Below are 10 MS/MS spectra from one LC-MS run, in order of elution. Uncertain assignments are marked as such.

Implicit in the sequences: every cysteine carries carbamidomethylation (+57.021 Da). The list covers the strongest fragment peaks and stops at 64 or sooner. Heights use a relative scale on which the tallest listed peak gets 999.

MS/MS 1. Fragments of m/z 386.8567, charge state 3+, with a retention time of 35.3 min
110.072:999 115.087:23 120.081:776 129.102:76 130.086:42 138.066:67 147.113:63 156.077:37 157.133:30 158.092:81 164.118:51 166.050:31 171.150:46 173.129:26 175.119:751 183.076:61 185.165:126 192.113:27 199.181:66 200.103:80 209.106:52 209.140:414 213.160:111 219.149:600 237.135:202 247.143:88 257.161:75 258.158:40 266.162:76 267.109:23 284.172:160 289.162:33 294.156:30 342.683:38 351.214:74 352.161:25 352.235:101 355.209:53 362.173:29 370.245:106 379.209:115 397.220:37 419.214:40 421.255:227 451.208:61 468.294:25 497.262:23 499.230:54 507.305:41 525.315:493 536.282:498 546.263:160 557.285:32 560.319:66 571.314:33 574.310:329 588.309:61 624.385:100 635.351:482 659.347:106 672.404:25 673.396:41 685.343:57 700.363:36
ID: no peptide assigned

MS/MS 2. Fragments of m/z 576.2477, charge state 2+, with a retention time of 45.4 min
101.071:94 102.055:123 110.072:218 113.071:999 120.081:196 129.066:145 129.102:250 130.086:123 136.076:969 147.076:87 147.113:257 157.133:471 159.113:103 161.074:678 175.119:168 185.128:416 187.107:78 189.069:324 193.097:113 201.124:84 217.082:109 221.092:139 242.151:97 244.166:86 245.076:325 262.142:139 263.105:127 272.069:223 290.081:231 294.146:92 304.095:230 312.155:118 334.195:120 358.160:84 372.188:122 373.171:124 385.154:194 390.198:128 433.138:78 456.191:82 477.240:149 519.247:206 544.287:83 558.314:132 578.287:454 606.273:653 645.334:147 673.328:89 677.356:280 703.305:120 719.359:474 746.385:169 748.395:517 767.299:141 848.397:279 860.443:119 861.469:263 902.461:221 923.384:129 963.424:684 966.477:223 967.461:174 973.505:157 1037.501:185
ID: GMDELSEQDK
Probability: 99%
Assigned peaks:
ion	m/z
y1	147.113
y2	262.142
y3	390.198
y4	519.247
y5	606.273
y6	719.359
y7	848.397
y8	963.424
b2	189.069
b3	304.095
b4	433.138
y1-H2O	129.102
y1-NH3	130.086
y3-H2O	372.188
y3-NH3	373.171
a2	161.074
DEL internal	358.160
imm(Q)	101.071
imm(E)	102.055

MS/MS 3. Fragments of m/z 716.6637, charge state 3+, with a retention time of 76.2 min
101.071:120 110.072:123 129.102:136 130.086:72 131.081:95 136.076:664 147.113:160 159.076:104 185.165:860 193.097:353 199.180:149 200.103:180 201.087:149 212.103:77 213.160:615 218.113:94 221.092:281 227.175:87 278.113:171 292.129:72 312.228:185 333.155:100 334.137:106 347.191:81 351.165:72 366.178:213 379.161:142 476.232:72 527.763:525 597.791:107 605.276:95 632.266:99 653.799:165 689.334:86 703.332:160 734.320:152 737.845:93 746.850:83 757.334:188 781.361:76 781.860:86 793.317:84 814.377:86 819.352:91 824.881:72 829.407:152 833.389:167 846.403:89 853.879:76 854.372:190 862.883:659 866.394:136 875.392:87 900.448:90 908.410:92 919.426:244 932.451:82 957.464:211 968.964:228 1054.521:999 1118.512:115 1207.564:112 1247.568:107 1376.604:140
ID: DIHINW(+3.99)TGHGGNVSSSTYQA
Probability: 30%
Assigned peaks:
ion	m/z
y2	218.113
b3	366.178
b12^2	653.799
b13^2	703.332
b14^2	746.850
y2-H2O	200.103
y2-NH3	201.087
b10-NH3	1118.512
b14-H2O^2	737.845
b15-H2O^2	781.361
b15-NH3^2	781.860
b16-H2O^2	824.881
b17-H2O^2	875.392
imm(Q)	101.071
imm(H)	110.072
imm(Y)	136.076

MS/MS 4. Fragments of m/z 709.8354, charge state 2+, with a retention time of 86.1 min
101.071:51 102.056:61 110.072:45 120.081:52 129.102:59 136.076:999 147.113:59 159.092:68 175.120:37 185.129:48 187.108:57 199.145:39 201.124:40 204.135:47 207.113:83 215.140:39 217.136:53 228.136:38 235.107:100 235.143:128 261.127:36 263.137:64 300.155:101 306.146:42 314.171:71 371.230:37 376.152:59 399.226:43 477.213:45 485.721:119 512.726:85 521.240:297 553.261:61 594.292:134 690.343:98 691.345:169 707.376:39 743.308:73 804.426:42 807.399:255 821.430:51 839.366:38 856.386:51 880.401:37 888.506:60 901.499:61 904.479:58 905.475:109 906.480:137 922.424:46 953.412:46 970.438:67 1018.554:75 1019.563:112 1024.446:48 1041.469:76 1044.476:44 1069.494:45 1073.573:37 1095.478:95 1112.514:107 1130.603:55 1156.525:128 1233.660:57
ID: VYSFDPVGSYER
Probability: 75%
Assigned peaks:
ion	m/z
y1	175.120
y7	807.399
y8	922.424
y9	1069.494
y10	1156.525
b2	263.137
a2	235.143
imm(E)	102.056
imm(F)	120.081
imm(Y)	136.076

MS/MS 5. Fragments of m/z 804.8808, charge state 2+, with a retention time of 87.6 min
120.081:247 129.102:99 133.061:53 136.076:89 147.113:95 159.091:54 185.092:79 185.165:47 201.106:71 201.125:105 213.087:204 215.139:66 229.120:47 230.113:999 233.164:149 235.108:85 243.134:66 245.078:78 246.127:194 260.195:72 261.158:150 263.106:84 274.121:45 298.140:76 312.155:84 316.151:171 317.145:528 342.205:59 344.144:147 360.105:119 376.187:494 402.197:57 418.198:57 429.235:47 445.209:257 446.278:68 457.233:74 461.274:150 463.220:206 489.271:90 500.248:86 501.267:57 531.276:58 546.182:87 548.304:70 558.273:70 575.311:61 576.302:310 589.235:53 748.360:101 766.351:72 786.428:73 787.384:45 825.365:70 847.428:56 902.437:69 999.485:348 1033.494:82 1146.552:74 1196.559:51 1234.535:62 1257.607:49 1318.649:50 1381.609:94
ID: PDVTYADVGGLDMQK
Probability: 85%
Assigned peaks:
ion	m/z
y1	147.113
y7	748.360
y8	847.428
y10	1033.494
y11	1196.559
b2	213.087
b3	312.155
y1-H2O	129.102
a2	185.092
imm(Y)	136.076

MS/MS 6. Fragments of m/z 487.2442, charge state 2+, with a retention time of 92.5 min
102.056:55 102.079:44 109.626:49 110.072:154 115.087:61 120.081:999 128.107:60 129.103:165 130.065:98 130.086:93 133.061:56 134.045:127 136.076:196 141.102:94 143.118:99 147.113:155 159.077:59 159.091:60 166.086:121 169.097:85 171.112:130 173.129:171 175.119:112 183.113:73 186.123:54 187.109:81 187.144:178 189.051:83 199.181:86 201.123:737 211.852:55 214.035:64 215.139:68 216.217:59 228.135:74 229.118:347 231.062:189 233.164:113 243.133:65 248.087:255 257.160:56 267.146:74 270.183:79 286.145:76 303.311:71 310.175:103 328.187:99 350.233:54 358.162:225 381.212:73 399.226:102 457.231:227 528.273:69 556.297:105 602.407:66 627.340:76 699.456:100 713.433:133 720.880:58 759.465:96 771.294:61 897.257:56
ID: DIEVVAVND
Probability: 99%
Assigned peaks:
ion	m/z
y1	134.045
y2	248.087
b2	229.118
b3	358.162
b4	457.231
b5	556.297
b6	627.340
y2-NH3	231.062
a2	201.123
VVA internal	270.183
EVV-H2O internal	310.175
EVV internal	328.187
EVVA internal	399.226
imm(E)	102.056

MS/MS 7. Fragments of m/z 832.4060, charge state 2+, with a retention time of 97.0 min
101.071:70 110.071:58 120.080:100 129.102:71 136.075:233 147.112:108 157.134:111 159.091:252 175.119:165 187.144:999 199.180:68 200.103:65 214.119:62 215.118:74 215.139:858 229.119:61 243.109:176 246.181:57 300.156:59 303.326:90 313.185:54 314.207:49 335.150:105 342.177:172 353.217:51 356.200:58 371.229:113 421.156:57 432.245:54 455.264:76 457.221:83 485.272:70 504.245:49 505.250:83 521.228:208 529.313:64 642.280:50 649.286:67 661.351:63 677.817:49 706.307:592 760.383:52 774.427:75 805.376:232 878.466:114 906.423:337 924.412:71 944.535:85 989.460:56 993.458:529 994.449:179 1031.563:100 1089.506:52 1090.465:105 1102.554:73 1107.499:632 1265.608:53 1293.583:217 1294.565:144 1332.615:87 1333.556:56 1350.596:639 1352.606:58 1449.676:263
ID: TIVGWNSTVGQWCR
Probability: 99%
Assigned peaks:
ion	m/z
y1	175.119
y2	335.150
y3	521.228
y4	649.286
y5	706.307
y6	805.376
y7	906.423
y8	993.458
y9	1107.499
y10	1293.583
y11	1350.596
y12	1449.676
b2	215.139
b3	314.207
b4	371.229
y9-NH3	1090.465
b4-H2O	353.217
a2	187.144
VGWN internal	457.221
imm(Q)	101.071
imm(W)	159.091

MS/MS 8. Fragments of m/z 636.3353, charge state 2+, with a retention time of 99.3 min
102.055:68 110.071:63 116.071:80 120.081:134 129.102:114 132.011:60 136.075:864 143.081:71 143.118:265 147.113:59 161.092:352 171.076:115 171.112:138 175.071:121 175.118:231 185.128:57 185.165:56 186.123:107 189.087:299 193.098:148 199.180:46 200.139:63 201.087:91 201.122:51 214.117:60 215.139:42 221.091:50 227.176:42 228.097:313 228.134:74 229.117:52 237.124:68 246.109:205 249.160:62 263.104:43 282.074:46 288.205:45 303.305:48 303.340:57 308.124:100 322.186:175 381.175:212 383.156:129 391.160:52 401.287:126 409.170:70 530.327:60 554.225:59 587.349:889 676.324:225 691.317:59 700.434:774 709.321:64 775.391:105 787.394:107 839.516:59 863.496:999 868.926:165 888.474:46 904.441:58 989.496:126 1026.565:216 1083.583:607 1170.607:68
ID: TSGYYLGELLR
Probability: 99%
Assigned peaks:
ion	m/z
y1	175.118
y2	288.205
y3	401.287
y4	530.327
y5	587.349
y6	700.434
y7	863.496
y8	1026.565
y9	1083.583
y10	1170.607
b2	189.087
b3	246.109
b4	409.170
b2-H2O	171.076
b3-H2O	228.097
b4-H2O	391.160
b5-H2O	554.225
a2	161.092
a4	381.175
LG-CO internal	143.118
LG internal	171.112
GY-CO internal	193.098
LL-CO internal	199.180
GY internal	221.091
LL internal	227.176
SGY internal	308.124
imm(E)	102.055
imm(Y)	136.075

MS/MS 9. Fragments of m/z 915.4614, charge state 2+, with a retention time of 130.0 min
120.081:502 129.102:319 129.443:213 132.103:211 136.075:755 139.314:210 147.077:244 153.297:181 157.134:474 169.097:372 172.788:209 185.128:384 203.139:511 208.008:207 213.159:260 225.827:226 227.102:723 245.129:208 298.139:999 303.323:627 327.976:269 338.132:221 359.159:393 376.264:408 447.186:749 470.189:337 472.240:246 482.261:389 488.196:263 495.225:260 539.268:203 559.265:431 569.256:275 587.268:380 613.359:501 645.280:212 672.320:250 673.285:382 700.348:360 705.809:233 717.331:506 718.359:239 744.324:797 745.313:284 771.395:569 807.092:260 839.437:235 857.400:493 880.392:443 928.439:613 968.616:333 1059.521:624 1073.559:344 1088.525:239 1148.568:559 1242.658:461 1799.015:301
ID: EVSDGVIAPGYEPEALAI
Probability: 90%
Assigned peaks:
ion	m/z
y1	132.103
y2	203.139
y6	613.359
y10	1059.521
b5	488.196
b6	587.268
b7	700.348
b8	771.395
b11	1088.525
y2-H2O	185.128
b3-H2O	298.139
b5-H2O	470.189
b6-H2O	569.256
VSDG internal	359.159
PGYE internal	447.186
PEALA internal	482.261
PGYEPE internal	673.285
imm(Y)	136.075

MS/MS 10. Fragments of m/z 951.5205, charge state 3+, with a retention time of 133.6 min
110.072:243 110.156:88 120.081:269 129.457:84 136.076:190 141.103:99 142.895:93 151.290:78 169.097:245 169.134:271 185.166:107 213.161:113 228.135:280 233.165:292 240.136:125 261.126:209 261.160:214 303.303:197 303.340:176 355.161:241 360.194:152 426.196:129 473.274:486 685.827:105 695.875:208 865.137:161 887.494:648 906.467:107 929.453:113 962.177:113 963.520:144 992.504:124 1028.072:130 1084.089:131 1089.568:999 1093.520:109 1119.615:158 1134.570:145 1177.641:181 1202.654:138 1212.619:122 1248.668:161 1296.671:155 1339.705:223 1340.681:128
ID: FLPAADALLEM(+15.99)IVLHLPSPVTAQAYR
Probability: 40%
Assigned peaks:
ion	m/z
y9	992.504
y10	1089.568
y11	1202.654
y12	1339.705
y19^2	1084.089
y20^2	1119.615
y24^2	1296.671
b2	261.160
a2	233.165
PAA internal	240.136
PAAD internal	355.161
M(+15.99)IV internal	360.194
PAADA internal	426.196
M(+15.99)IVL internal	473.274
imm(H)	110.072
imm(F)	120.081
imm(Y)	136.076

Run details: Proteolysis was carried out with trypsin. Fragmentation: HCD.